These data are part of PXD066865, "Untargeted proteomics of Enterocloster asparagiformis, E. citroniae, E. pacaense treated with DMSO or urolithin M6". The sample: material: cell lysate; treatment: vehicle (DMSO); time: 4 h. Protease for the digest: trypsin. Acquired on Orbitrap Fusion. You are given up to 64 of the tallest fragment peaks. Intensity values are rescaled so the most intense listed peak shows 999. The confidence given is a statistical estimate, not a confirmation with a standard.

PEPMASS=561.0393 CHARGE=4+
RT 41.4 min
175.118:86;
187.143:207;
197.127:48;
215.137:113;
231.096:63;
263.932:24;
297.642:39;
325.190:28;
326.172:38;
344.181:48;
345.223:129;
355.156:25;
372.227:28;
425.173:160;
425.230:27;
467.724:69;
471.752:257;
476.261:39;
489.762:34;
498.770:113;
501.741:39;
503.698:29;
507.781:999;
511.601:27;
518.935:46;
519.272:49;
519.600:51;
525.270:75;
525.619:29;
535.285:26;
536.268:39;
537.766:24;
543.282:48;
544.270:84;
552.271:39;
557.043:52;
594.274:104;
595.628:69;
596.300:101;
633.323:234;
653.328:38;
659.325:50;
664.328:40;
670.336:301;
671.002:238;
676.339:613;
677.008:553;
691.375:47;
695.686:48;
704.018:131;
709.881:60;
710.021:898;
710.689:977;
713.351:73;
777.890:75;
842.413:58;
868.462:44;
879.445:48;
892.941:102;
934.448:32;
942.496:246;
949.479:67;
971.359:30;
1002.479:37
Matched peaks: none made
Sequences that fit: no confident match
Neutral mass: 2240.128 Da